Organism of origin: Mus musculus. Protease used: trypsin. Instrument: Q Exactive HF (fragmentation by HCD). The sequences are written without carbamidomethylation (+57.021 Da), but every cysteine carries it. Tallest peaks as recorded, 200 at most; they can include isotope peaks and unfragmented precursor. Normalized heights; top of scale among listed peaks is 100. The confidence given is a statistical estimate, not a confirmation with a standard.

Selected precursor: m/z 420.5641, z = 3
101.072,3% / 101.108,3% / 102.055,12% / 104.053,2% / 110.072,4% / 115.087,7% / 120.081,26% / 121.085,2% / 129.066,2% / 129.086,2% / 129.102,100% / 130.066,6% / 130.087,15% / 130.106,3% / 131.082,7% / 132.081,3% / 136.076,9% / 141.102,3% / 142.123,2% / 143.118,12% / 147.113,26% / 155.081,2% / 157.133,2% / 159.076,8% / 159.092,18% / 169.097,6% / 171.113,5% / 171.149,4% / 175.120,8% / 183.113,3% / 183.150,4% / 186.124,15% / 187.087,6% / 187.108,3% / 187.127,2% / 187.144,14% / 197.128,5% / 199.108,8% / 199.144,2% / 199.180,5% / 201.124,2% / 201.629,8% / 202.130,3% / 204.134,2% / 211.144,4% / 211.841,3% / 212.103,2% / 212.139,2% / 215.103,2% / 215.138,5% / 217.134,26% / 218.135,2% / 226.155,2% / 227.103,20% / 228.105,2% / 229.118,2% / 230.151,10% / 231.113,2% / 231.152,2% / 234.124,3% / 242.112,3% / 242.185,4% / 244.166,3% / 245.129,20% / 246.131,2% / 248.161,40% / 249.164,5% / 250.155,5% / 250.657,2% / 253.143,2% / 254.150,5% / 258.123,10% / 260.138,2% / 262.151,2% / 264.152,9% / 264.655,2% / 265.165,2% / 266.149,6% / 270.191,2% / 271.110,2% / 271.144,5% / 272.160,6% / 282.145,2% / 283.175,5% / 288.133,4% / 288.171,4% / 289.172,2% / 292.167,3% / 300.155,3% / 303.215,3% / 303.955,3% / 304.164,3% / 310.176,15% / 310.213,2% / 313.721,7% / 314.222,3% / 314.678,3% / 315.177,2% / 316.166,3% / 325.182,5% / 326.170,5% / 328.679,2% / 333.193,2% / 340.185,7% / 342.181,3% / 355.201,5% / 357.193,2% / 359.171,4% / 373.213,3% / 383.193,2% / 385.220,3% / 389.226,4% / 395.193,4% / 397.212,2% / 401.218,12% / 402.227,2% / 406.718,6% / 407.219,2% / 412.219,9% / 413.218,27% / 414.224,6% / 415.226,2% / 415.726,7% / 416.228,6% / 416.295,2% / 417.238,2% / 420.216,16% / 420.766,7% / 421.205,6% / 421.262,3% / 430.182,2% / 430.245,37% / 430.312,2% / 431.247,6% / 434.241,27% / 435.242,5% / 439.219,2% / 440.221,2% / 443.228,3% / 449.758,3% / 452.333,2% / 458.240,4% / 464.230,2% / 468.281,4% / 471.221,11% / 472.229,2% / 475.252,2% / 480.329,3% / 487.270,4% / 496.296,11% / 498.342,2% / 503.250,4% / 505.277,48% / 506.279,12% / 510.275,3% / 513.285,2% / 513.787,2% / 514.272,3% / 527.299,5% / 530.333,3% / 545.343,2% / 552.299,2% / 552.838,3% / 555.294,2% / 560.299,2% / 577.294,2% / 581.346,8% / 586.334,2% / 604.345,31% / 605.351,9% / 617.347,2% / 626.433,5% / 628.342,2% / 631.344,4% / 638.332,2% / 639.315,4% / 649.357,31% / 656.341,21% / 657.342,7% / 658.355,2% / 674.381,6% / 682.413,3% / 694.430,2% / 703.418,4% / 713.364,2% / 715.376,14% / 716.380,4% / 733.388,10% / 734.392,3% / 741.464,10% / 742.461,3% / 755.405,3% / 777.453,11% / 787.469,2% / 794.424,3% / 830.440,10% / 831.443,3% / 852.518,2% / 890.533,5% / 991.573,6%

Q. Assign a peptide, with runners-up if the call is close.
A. GKPFPEVAWTK [99%]

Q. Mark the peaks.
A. {"101.108": "K immonium", "102.055": "E immonium", "120.081": "F immonium", "121.085": "F immonium M+1", "129.102": "y1-H2O", "130.087": "y1-NH3", "130.106": "y1-H2O M+1", "143.118": "int VA-CO", "147.113": "y1", "159.092": "W immonium", "169.097": "b2-NH3", "171.113": "int VA", "186.124": "b2", "187.127": "b2 M+1", "199.108": "int PE-CO", "201.124": "int EV-CO", "217.134": "int PF-CO", "218.135": "int PF-CO M+1", "226.155": "int KP", "227.103": "int PE", "228.105": "int PE M+1", "229.118": "int EV", "230.151": "y2-H2O", "245.129": "int PF", "246.131": "int PF M+1", "248.161": "y2", "249.164": "y2 M+1", "253.143": "y4++", "258.123": "int AW", "260.138": "int WT-CO", "264.152": "b5++", "264.655": "b5++ M+1", "265.165": "b3-H2O", "266.149": "b3-NH3", "282.145": "int EVA-H2O", "283.175": "b3", "288.133": "int WT", "300.155": "int EVA", "326.170": "int PEV", "342.181": "int PFP", "357.193": "int VAW", "359.171": "int AWT", "406.718": "y7-H2O++", "407.219": "y7-H2O++ M+1", "413.218": "b4-NH3", "414.224": "b4-NH3 M+1", "415.226": "b4-NH3 M+2", "415.726": "y7++", "416.228": "y3-H2O", "430.245": "b4", "431.247": "b4 M+1", "434.241": "y3", "435.242": "y3 M+1", "458.240": "int VAWT", "471.221": "int PFPE", "472.229": "int PFPE M+1", "487.270": "y4-H2O", "505.277": "y4", "506.279": "y4 M+1", "510.275": "b5-NH3", "527.299": "b5", "586.334": "y5-H2O", "604.345": "y5", "605.351": "y5 M+1", "628.342": "a6", "638.332": "b6-H2O", "639.315": "b6-NH3", "656.341": "b6", "657.342": "b6 M+1", "715.376": "y6-H2O", "716.380": "y6-H2O M+1", "733.388": "y6", "734.392": "y6 M+1", "755.405": "b7", "830.440": "y7", "831.443": "y7 M+1"}

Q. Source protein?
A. Titin (Ttn, A2ASS6), residues 20016 to 20026.

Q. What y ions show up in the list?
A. y1, y2, y3, y4, y5, y6 and y7.